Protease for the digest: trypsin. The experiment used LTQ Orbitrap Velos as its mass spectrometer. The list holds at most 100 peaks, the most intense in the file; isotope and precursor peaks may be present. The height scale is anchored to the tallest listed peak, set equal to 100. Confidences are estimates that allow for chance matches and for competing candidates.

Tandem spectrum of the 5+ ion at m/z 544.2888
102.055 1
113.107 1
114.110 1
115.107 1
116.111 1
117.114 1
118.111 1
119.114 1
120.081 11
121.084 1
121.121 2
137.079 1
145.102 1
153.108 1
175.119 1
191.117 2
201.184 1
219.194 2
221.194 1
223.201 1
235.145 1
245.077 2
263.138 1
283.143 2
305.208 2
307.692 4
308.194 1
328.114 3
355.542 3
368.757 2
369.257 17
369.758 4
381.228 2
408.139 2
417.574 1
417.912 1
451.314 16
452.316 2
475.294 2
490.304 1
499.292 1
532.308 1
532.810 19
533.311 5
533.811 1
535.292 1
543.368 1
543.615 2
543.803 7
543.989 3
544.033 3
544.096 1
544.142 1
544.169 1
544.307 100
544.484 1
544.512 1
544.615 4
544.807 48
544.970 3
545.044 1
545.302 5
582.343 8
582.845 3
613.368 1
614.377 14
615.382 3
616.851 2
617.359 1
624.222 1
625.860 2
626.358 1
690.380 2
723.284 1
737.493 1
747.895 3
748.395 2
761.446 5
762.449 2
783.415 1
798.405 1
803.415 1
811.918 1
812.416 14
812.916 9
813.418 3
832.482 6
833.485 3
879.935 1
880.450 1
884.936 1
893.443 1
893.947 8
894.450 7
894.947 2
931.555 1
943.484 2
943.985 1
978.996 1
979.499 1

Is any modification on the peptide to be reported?
Yes. Modification entry: an iTRAQ 8-plex tag on the N-terminus, an iTRAQ 8-plex tag on K1, deamidation on Q7 and an iTRAQ 8-plex tag on K15.

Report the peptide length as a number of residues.
Residues: 15.

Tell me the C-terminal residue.
It is lysine (K).

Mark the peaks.
102.06 = immonium E, 113.11 = reporter ion, 114.11 = reporter ion, 115.11 = reporter ion, 116.11 = reporter ion, 117.11 = reporter ion, 118.11 = reporter ion, 119.11 = reporter ion, 121.12 = reporter ion, 235.15 = int. YV-CO, 245.08 = int. Q(deam)D, 263.14 = int. YV, 307.69 = y2^2, 308.19 = y2^2 iso1, 328.11 = int. PDD, 369.26 = b1^2, 369.76 = b1^2 iso1, 381.23 = y3^2, 408.14 = int. DEY, 451.31 = y1, 452.32 = y1 iso1, 475.29 = b3^2, 532.81 = b4^2, 533.31 = b4^2 iso1, 533.81 = b4^2 iso2, 582.34 = b5^2, 582.85 = b5^2 iso1, 614.38 = y2, 615.38 = y2 iso1, 616.85 = b6-H2O^2, 625.86 = b6^2, 626.36 = b6^2 iso1, 690.38 = b7^2, 747.90 = b8^2, 748.40 = b8^2 iso1, 761.45 = y3, 762.45 = y3 iso1, 803.42 = b9-H2O^2, 812.42 = b9^2, 812.92 = b9^2 iso1, 813.42 = b9^2 iso2, 832.48 = y4, 833.49 = y4 iso1, 884.94 = y12^2, 893.95 = b10^2, 894.45 = b10^2 iso1, 894.95 = b10^2 iso2, 931.56 = y5, 943.48 = b11^2, 943.99 = b11^2 iso1, 979.00 = b12^2, 979.50 = b12^2 iso1

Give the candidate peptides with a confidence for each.
(itraq8)-K(itraq8)PDDVSQ(deam)DEYVAFYK(itraq8) [0.99]

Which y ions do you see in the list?
y1, y2, y3, y4, y5 and y12.